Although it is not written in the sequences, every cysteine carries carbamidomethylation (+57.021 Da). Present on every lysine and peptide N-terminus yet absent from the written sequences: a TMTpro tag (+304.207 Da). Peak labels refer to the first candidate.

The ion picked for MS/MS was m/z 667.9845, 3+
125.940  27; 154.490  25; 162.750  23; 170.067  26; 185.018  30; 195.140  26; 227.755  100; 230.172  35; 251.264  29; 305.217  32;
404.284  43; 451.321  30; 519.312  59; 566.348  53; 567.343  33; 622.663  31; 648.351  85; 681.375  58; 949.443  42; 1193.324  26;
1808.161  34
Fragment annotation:
whole tag 305.22
b1 404.28
y1 451.32
b2 519.31
y2 566.35
b3 648.35
y3 681.38
b6 949.44
Call: VDEEGDENEDDK (99%)
Molecular formula: C69[13C]14H130N16[15N]4O36
Calculated monoisotopic mass: 2000.9308 Da
Precursor mass error: +0.4 ppm
Taxon: Homo sapiens
Observed mass: 2000.932 Da

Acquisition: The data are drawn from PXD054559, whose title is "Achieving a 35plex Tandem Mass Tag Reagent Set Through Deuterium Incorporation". The sample was taken from Homo sapiens. Recorded for this sample: material: cells. Proteins were proteolysed with trypsin. The data were collected using HCD fragmentation.